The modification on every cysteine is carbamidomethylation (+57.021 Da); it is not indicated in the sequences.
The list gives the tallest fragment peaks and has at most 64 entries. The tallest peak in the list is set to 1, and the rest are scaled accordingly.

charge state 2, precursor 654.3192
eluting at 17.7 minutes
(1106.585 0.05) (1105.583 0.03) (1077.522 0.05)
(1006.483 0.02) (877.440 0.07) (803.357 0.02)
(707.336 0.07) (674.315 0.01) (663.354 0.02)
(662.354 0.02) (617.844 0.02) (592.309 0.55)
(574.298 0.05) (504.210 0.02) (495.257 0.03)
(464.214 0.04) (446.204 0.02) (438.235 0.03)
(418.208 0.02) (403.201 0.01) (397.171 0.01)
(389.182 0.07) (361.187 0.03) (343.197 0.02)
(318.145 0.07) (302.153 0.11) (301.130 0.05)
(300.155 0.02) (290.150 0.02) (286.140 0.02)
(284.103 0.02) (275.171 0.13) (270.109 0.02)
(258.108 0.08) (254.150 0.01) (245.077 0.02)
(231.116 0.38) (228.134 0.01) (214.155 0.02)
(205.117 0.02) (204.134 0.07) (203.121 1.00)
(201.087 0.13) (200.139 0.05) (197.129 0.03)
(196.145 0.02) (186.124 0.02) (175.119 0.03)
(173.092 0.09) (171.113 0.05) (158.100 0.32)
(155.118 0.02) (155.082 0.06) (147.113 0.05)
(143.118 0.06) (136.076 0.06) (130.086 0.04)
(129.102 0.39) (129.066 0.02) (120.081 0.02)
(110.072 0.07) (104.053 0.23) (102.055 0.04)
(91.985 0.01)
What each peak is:
* 147.113 = y1 +K
* 204.134 = y2 +G
* 275.171 = y3 +A
* 438.235 = y4 +Y
* 495.257 = y5 +G
* 592.309 = y6 +P
* 707.336 = y7 +D
* 877.440 = y9 +GI
* 1006.483 = y10 +E
* 1077.522 = y11 +A
* 231.116 = b2 +MV
* 302.153 = b3 +A
* 129.102 = y1-H2O
* 130.086 = y1-NH3
* 186.124 = y2-H2O
* 203.121 = a2
* 129.066 = internal AG
* 143.118 = internal VA-CO
* 155.082 = internal PG
* 171.113 = internal VA
* 173.092 = internal AE-CO
* 201.087 = internal AE
* 258.108 = internal AEG
* 270.109 = internal DPG
* 286.140 = internal GID
* 300.155 = internal VAE
* 318.145 = internal PGY
* 389.182 = internal PGYA
* 446.204 = internal PGYAG
* 102.055 = Imm-E
* 104.053 = Imm-M
* 136.076 = Imm-Y
Likeliest peptide: MVAEGIDPGYAGK - 0.99
Calculated monoisotopic mass: 1306.6227 Da | Precursor mass error: +0.8 ppm | Matched intensity: 78% | Cleavages seen: 10 of 12 | Observed mass: 1306.624 Da | Residues whose order the peaks leave open: M1-V2, G5-I6

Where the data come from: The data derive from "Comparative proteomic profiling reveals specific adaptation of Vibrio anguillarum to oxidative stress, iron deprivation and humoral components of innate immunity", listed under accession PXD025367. The biological source of the sample is Vibrio anguillarum. The proteins had been digested by trypsin. Recorded with HCD fragmentation (instrument: Q Exactive).